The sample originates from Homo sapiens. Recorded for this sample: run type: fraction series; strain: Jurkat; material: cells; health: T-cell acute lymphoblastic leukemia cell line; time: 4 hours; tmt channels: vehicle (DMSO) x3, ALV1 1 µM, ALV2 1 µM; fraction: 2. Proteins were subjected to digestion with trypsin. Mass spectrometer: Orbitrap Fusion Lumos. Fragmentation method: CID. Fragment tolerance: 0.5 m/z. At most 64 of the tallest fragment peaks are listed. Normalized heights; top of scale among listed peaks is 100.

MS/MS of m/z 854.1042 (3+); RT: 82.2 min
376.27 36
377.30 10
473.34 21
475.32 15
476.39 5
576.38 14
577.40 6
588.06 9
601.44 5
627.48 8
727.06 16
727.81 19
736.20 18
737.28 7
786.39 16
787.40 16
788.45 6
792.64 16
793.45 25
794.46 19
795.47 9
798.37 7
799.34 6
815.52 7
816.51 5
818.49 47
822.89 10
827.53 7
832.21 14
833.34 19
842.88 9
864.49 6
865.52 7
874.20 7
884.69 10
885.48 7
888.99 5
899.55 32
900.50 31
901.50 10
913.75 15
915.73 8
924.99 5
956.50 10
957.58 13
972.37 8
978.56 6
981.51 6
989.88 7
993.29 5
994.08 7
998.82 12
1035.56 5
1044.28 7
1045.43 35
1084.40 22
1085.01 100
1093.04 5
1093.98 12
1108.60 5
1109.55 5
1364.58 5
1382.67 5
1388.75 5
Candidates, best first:
  (tmt)-EGQEILGPEAQADEAGC(cam)TVK(tmt): secure, 99%
Modified residues: a TMT 6/10/11-plex tag on the N-terminus, carbamidomethylation on C17 and a TMT 6/10/11-plex tag on K20
Molecular formula: C102[13C]8H180N26[15N]2O39S
Calculated mass: 2559.2892 Da
Precursor error: +0.6 ppm
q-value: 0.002
From protein: Zinc finger E-box-binding homeobox 1 (ZEB1, P37275)
Protein positions: 89-108
What each peak is: 376.27 (y1+), 377.30 (y1+ 13C), 475.32 (y2+), 476.39 (y2+ 13C), 576.38 (y3+), 577.40 (y3+ 13C), 627.48 (b10++), 727.06 (b12++), 786.39 (b5+), 793.45 (y5+), 822.89 (y14-NH3++ or y14-H2O++), 864.49 (y6+), 884.69 (b15++), 899.55 (b6+), 956.50 (b7+), 1035.56 (b8-H2O+), 1108.60 (y8+)